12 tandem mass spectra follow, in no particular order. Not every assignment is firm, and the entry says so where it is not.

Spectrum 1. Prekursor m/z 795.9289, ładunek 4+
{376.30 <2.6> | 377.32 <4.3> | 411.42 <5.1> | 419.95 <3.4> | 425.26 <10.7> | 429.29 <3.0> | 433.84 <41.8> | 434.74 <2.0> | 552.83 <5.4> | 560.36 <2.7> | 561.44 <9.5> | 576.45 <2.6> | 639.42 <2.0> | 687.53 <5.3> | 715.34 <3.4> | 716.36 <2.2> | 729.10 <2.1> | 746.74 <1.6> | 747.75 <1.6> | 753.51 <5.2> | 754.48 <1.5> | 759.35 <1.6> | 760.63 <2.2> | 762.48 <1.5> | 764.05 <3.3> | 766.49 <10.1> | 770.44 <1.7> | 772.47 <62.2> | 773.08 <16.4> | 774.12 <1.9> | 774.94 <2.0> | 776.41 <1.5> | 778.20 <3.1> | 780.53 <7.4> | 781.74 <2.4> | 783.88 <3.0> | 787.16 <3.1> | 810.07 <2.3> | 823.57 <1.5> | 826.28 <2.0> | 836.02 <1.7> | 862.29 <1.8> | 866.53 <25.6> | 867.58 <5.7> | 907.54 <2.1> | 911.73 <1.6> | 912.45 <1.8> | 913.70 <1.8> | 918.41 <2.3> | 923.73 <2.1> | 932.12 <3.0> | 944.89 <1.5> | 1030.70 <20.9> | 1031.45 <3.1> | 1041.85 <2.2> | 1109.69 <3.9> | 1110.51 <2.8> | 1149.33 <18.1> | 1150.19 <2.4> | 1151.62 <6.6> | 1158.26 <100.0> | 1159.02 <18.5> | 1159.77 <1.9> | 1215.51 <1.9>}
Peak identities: 377.32 = b5^2, 429.29 = b2, 433.84 = b6^2, 561.44 = b9^2, 753.51 = b5, 754.48 = b5+i, 766.49 = y18-H2O^3, 772.47 = y18^3 or y4-H2O, 780.53 = b13^2, 866.53 = b6, 867.58 = b6+i, 1030.70 = y15^2, 1109.69 = y17^2, 1149.33 = y18-H2O^2, 1158.26 = y18^2
First choice: K[+229.1629]APLNIPGTPVLEDFPQNDDEK[+229.1629]ER - high
PTMs: a TMT 6/10/11-plex tag on K1 and a TMT 6/10/11-plex tag on K22; Protein's organism: Homo sapiens

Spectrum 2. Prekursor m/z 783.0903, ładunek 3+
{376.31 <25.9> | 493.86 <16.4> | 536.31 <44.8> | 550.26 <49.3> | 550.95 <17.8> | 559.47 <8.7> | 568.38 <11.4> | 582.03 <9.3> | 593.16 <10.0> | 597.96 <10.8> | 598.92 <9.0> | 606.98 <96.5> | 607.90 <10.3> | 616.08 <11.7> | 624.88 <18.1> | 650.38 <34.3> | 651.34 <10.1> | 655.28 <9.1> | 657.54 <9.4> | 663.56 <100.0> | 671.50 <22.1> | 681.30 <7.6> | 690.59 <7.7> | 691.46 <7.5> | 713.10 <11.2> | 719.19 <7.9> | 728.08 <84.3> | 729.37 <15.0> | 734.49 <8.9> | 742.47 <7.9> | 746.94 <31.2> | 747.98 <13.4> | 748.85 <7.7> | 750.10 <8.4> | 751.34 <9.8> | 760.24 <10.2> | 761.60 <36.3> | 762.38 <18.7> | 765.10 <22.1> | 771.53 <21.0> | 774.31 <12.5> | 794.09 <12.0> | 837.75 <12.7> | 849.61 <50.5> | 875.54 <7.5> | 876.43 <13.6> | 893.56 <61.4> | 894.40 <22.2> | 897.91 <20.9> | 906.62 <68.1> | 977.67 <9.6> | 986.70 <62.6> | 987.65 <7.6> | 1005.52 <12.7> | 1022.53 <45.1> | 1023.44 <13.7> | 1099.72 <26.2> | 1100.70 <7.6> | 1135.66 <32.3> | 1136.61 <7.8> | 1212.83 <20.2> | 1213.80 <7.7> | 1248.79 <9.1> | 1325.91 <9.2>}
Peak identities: 376.31 = y1, 493.86 = b6^2, 536.31 = y2, 550.26 = b7^2, 559.47 = y7-H2O^2, 568.38 = y7^2, 597.96 = b8-H2O^2, 606.98 = b8^2, 616.08 = y8-H2O^2, 624.88 = y8^2, 650.38 = y3, 651.34 = y3+i, 663.56 = b9^2, 681.30 = y9^2, 719.19 = b10-H2O^2, 728.08 = b10^2, 849.61 = b12^2, 875.54 = y5-H2O, 893.56 = y5, 894.40 = y5+i, 906.62 = b13^2, 977.67 = b14-H2O^2, 986.70 = b14^2 or b6, 1005.52 = y6-NH3, 1022.53 = y6, 1023.44 = y6+i, 1099.72 = b7, 1100.70 = b7+i, 1135.66 = y7, 1136.61 = y7+i, 1212.83 = b8, 1213.80 = b8+i, 1248.79 = y8, 1325.91 = b9
First choice: K[+229.1629]LEEEQIILEDQNC[+57.0215]K[+229.1629] - high
PTMs: a TMT 6/10/11-plex tag on K1, carbamidomethylation on C14 and a TMT 6/10/11-plex tag on K15; Protein's organism: Homo sapiens

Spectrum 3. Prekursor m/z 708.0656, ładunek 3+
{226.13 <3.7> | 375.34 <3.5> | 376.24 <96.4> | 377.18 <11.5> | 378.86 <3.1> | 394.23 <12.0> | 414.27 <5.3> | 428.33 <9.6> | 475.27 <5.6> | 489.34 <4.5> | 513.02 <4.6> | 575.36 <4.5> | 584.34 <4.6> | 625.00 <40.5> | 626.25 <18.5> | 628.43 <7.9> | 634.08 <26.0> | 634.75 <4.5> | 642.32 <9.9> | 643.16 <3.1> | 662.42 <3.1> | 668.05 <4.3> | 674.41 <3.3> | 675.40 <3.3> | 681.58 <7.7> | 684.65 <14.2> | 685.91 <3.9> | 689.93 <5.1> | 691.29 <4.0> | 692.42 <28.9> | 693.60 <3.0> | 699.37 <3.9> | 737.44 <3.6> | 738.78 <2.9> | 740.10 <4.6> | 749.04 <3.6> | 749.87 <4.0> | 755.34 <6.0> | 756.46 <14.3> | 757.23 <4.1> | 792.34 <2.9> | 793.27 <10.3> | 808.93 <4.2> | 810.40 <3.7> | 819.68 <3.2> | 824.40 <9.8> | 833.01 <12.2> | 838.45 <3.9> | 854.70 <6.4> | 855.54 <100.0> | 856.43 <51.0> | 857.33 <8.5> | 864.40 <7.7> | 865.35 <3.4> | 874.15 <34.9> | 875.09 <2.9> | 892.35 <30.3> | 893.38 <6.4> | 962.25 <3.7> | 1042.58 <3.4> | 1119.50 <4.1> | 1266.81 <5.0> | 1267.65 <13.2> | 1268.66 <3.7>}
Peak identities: 376.24 = y1, 377.18 = y1+i, 414.27 = b2, 428.33 = b7^2, 475.27 = y2, 575.36 = b10-H2O^2, 584.34 = b10^2, 625.00 = b11-H2O^2, 626.25 = y3, 628.43 = b4, 634.08 = b11^2, 684.65 = b12^2, 699.37 = b5, 737.44 = y4-H2O, 749.04 = b13^2, 755.34 = y4, 756.46 = b6, 824.40 = b14^2, 838.45 = y5-H2O, 855.54 = b7, 856.43 = y5, 857.33 = y5+i, 874.15 = b15^2, 1042.58 = y7, 1266.81 = b11, 1267.65 = y9, 1268.66 = y9+i
First choice: [+229.1629]-AITIAGVPQSVTEC[+47.9847]VK[+229.1629] - high
PTMs: a TMT 6/10/11-plex tag on the N-terminus, trioxidation on C14 and a TMT 6/10/11-plex tag on K16; Protein's organism: Homo sapiens

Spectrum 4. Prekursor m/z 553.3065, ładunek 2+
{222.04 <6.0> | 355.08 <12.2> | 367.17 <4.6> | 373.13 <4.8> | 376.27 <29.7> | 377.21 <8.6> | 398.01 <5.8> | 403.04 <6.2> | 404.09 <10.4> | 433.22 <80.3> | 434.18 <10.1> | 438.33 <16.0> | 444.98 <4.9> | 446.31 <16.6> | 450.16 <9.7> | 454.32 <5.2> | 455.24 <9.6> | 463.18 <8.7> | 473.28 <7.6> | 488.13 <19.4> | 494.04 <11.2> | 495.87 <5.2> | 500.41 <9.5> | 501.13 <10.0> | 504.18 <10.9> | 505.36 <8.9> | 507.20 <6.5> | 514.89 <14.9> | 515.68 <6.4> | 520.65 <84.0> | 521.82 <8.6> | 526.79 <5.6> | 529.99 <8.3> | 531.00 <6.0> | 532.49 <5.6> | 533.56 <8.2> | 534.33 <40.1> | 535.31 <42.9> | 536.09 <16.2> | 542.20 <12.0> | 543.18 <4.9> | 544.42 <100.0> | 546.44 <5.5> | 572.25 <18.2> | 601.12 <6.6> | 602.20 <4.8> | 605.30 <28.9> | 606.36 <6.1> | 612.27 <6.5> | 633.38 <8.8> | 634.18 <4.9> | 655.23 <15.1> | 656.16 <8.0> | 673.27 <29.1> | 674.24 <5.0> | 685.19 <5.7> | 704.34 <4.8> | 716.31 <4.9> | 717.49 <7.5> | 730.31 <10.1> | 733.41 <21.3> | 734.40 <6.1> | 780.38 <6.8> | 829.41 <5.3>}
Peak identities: 355.08 = b4-H2O, 367.17 = y5^2, 373.13 = b4, 376.27 = y1, 377.21 = y1+i, 433.22 = y2, 434.18 = y2+i, 446.31 = y7^2, 495.87 = y8^2, 501.13 = b5, 534.33 = y3, 544.42 = parent-H2O^2, 572.25 = b6, 605.30 = y4, 606.36 = y4+i, 655.23 = b7-H2O, 656.16 = b7-H2O+i, 673.27 = b7, 674.24 = b7+i, 716.31 = y5-NH3, 730.31 = b8, 733.41 = y5, 734.40 = y5+i
First choice: DVSAQATGK[+229.1629] - very high
PTMs: a TMT 6/10/11-plex tag on K9; Protein's organism: Homo sapiens

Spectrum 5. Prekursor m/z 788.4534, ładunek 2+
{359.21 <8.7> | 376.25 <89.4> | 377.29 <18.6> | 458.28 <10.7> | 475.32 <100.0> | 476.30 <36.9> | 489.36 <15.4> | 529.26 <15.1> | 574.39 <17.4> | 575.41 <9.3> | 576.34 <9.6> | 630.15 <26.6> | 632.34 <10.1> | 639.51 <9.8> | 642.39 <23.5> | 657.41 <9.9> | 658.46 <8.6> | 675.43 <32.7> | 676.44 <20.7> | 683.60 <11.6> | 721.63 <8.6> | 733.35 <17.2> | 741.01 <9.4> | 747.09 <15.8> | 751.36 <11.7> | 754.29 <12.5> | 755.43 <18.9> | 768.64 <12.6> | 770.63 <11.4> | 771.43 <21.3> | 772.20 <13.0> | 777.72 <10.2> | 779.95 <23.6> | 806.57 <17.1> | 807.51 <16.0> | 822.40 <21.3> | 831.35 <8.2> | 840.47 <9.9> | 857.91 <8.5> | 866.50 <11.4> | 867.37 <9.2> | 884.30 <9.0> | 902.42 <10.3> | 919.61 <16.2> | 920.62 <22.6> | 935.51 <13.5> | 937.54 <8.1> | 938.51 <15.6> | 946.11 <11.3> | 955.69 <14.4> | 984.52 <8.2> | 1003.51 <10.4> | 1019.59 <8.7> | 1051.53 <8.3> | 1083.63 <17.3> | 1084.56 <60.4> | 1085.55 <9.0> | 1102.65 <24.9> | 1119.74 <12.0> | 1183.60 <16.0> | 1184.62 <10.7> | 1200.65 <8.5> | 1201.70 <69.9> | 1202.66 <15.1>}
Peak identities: 359.21 = y1-NH3, 376.25 = y1, 377.29 = y1+i, 458.28 = y2-NH3, 475.32 = y2, 476.30 = y2+i, 574.39 = y3, 657.41 = y4-H2O or b6, 675.43 = y4, 806.57 = y5, 919.61 = y6, 984.52 = b9-H2O, 1083.63 = b10-H2O, 1084.56 = b10-NH3, 1085.55 = b10-NH3+i, 1183.60 = b11-NH3, 1184.62 = b11-NH3+i, 1200.65 = b11
First choice: NLQSDVLMTVVK[+229.1629] - very high
PTMs: a TMT 6/10/11-plex tag on K12; Protein's organism: Homo sapiens

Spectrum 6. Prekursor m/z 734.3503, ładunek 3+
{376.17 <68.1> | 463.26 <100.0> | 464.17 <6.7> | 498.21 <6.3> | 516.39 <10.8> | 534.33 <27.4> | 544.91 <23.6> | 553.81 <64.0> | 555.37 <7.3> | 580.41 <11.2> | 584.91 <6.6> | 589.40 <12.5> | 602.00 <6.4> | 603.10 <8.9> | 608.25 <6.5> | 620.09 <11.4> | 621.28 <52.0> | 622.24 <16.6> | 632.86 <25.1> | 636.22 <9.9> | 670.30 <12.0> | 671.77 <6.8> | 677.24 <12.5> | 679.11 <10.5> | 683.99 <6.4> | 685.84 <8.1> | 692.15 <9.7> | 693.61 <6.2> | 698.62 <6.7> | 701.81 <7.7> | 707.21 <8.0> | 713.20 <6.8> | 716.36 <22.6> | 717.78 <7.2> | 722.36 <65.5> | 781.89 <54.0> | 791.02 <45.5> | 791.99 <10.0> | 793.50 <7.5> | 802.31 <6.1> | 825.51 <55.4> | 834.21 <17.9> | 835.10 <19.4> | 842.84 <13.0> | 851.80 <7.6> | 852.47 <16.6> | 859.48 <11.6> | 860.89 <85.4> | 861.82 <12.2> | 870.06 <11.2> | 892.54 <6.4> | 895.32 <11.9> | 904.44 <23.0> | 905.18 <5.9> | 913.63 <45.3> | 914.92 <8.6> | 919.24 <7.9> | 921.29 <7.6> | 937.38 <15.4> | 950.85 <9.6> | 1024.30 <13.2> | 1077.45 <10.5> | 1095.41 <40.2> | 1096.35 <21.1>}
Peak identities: 376.17 = y1, 463.26 = y2, 464.17 = y2+i, 534.33 = y3, 553.81 = y9^2, 589.40 = y10^2, 603.10 = b7-H2O, 621.28 = y4 or b7, 632.86 = y11^2, 692.15 = y5, 781.89 = b17-H2O^2 or y14-H2O^2, 791.02 = y14^2 or b17^2, 793.50 = y6, 825.51 = b18-H2O^2 or y15-H2O^2, 834.21 = b18^2 or y15^2, 860.89 = b19-H2O^2, 870.06 = b19^2, 904.44 = y7-H2O or b20-H2O^2, 913.63 = b20^2, 919.24 = b10-H2O, 921.29 = y17^2, 937.38 = b10, 1024.30 = b11, 1077.45 = b12-H2O, 1095.41 = b12, 1096.35 = b12+i
First choice: SSQGSSSSTQSAPSETASASK[+229.1629] - very high
PTMs: a TMT 6/10/11-plex tag on K21; Protein's organism: Homo sapiens

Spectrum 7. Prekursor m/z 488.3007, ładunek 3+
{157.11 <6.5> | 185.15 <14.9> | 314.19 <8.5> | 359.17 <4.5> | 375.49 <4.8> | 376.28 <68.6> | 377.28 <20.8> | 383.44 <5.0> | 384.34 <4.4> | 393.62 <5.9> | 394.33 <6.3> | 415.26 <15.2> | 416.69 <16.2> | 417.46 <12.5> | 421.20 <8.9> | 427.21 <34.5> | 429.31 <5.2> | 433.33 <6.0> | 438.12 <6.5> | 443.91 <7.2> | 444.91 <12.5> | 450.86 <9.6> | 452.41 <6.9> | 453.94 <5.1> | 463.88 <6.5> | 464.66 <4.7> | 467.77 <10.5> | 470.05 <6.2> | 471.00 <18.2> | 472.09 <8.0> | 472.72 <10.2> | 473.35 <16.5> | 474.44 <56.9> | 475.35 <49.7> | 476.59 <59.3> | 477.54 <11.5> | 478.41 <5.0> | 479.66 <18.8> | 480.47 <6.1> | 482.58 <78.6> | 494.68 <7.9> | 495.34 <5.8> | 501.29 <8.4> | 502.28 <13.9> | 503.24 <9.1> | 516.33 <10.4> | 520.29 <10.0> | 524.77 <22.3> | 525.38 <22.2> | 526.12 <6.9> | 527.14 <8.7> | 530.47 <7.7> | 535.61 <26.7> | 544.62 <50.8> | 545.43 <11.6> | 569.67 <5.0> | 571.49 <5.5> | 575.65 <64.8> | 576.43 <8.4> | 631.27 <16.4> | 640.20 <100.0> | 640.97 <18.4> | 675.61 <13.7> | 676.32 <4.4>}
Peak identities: 157.11 = a2, 185.15 = b2, 314.19 = b3, 376.28 = y1, 377.28 = y1+i, 415.26 = b4, 427.21 = y7^3, 474.44 = y4^2, 475.35 = y2, 482.58 = parent-H2O^3, 524.77 = y5^2, 544.62 = b8^2, 575.65 = y6^2, 631.27 = b6, 640.20 = y7^2, 675.61 = y8^2
First choice: LAETTDK[+229.1629]VK[+229.1629] - very high
PTMs: a TMT 6/10/11-plex tag on K7 and a TMT 6/10/11-plex tag on K9; Protein's organism: Homo sapiens

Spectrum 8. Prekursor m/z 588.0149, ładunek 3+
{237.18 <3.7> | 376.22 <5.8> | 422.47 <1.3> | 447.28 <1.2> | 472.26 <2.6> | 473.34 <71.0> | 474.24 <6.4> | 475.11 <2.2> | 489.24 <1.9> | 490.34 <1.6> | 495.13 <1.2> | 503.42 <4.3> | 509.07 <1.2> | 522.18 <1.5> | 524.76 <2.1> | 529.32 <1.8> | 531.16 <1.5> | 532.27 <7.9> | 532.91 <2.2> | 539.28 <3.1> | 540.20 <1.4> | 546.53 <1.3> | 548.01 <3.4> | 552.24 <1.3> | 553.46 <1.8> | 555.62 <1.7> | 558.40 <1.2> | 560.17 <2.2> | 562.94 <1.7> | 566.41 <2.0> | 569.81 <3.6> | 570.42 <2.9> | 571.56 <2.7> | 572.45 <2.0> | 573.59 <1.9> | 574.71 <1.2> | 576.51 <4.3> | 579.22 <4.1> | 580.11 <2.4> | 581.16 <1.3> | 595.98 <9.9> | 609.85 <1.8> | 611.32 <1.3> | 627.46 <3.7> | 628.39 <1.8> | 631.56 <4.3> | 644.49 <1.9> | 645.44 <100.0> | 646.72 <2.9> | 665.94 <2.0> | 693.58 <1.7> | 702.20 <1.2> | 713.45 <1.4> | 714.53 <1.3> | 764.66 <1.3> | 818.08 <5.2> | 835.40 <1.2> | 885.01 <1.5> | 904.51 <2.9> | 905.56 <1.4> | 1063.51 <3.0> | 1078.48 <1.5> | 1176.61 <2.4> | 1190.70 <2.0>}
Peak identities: 237.18 = y2^2, 376.22 = y1, 473.34 = y2, 474.24 = y2+i, 532.27 = b10^2, 645.44 = b12^2, 1063.51 = b10, 1176.61 = b11
First choice: AVHEDIVAVELLPK[+229.1629] - high
PTMs: a TMT 6/10/11-plex tag on K14; Protein's organism: Homo sapiens

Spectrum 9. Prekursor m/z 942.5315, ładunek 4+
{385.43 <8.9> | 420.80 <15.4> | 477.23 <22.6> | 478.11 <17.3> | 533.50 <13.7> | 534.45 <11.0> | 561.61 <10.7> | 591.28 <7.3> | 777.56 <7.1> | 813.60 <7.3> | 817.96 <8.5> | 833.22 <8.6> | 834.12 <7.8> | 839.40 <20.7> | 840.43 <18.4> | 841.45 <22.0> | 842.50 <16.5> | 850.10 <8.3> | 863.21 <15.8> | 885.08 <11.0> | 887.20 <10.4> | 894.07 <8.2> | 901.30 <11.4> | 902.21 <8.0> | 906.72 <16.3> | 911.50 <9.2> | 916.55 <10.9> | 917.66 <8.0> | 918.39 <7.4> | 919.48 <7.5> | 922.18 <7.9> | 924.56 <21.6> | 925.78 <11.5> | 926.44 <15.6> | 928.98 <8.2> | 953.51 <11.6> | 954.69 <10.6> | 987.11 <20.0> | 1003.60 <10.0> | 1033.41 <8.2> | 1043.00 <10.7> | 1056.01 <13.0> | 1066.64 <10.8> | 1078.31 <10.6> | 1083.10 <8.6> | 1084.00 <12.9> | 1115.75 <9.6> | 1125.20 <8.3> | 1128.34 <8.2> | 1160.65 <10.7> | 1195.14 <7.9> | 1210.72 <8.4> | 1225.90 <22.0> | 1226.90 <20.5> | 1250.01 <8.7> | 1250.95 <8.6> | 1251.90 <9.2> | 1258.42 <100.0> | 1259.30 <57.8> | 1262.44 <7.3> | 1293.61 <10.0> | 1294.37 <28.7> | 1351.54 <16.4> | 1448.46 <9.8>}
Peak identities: 841.45 = y12^2 or b15^2, 953.51 = b8, 1043.00 = y16^2, 1066.64 = b9, 1115.75 = b20^2, 1293.61 = y21^2
First choice: [+229.1629]-GPVTNAAILLAPVSM[+15.9949]LSSDFRPSLPLPHFNK[+229.1629] picked at isotope +3 - low

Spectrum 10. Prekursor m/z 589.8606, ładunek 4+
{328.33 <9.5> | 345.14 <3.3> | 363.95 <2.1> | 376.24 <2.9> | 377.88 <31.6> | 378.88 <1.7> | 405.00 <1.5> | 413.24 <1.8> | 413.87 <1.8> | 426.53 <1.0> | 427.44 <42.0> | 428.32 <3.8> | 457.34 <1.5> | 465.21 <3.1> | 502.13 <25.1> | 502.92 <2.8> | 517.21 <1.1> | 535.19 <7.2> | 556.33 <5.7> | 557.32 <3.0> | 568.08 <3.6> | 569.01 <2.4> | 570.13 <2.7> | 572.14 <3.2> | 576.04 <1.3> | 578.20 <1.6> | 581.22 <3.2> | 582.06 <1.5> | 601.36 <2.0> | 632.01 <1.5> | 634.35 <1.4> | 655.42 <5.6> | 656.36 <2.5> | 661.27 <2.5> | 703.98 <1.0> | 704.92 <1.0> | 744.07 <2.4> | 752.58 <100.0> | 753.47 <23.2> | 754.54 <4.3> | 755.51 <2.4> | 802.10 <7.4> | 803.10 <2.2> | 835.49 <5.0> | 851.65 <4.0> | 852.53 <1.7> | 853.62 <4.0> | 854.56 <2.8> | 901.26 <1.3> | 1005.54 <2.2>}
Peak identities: 328.33 = b4^2, 376.24 = y1, 377.88 = b5^2, 427.44 = b6^2, 457.34 = b2, 502.13 = y8^3, 556.33 = b3, 655.42 = b4, 656.36 = b4+i, 752.58 = y8^2, 802.10 = y9^2, 835.49 = b6-H2O, 851.65 = y10^2, 853.62 = b6, 854.56 = b6+i
First choice: K[+229.1629]VVVVVPNEEDWK[+229.1629]K[+229.1629] - moderate; or [+229.1629]-KVVVVVPNEEDWK[+229.1629]K[+229.1629] - very low
Protein's organism: Homo sapiens

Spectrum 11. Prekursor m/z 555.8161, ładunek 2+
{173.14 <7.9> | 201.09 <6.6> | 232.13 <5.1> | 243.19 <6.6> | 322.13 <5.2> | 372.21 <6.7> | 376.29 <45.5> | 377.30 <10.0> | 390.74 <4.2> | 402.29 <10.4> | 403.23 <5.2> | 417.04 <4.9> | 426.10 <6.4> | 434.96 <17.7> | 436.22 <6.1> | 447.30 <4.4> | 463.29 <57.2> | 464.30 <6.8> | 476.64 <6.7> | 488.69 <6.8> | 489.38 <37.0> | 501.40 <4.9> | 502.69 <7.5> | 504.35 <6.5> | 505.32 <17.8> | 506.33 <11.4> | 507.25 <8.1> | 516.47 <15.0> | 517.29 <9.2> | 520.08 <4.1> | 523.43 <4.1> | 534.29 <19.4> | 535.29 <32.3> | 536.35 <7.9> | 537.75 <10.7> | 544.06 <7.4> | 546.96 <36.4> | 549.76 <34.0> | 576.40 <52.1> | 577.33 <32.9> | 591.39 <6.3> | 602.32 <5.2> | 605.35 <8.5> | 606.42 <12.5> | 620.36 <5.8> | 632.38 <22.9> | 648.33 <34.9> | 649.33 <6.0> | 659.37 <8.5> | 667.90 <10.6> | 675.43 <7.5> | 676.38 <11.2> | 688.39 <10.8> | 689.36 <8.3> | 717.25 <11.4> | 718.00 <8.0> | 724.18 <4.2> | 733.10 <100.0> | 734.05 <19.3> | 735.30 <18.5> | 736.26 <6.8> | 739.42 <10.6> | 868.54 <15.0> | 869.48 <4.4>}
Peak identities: 243.19 = b2, 372.21 = b3, 376.29 = y1, 377.30 = y1+i, 434.96 = y5^2, 463.29 = y2, 464.30 = y2+i, 535.29 = b4, 536.35 = b4+i, 546.96 = parent-H2O^2, 576.40 = y3, 620.36 = a5, 648.33 = b5, 649.33 = b5+i, 735.30 = b6, 736.26 = b6+i, 739.42 = y4, 868.54 = y5, 869.48 = y5+i
First choice: IEEYISK[+229.1629] - high
PTMs: a TMT 6/10/11-plex tag on K7

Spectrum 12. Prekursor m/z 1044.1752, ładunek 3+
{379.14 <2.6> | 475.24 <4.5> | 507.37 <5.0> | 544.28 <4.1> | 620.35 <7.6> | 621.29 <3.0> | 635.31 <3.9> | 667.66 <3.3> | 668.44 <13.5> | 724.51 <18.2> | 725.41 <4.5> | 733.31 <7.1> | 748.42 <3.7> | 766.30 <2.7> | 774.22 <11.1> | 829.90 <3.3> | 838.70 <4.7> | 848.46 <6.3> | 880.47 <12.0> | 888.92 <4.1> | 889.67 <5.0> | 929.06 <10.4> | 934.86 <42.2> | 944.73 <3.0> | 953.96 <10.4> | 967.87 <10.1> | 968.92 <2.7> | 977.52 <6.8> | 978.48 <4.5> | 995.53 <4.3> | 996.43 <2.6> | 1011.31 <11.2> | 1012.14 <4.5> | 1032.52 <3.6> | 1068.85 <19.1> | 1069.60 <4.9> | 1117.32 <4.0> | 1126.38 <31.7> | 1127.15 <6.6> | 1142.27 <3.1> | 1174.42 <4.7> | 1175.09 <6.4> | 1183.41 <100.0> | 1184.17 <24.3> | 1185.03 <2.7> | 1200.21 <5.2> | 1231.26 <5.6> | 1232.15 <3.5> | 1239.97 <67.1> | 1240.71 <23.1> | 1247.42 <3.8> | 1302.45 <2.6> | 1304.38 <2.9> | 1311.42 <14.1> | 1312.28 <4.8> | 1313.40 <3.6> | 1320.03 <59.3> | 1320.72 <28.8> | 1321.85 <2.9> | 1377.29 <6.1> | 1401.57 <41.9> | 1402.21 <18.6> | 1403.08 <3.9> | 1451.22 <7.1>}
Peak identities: 379.14 = y3, 475.24 = b4-H2O, 507.37 = y4, 620.35 = y5, 621.29 = y5+i, 635.31 = b5-H2O, 724.51 = y10^2, 733.31 = y6, 748.42 = b6-H2O, 766.30 = b6, 774.22 = y11^2, 838.70 = y12^2, 848.46 = y7, 888.92 = y13^2, 934.86 = y21^3, 953.96 = y14^2, 967.87 = y22^3, 977.52 = y8, 995.53 = b8, 996.43 = b8+i, 1011.31 = y15^2, 1068.85 = y16^2 or b16-H2O^2, 1126.38 = y17^2, 1142.27 = b17^2, 1183.41 = y18^2, 1239.97 = y19^2, 1320.03 = y20^2, 1401.57 = y21^2
First choice: ETVYC[+57.0215]LNDDDETEVLK[+229.1629]EDIIQGFR - very high
PTMs: carbamidomethylation on C5 and a TMT 6/10/11-plex tag on K16; Protein's organism: Homo sapiens

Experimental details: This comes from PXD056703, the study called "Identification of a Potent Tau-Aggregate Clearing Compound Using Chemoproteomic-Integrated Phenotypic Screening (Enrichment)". The sample analysed here came from Homo sapiens. Conditions of this sample: strain: SH-SY5Y; material: cell lysate; extract: streptavidin enrichment of probe-labelled proteins. The protein sample was treated with trypsin for digestion. Measured on Orbitrap Fusion Lumos (CID). MS2 resolution: low (0.5 m/z tolerance).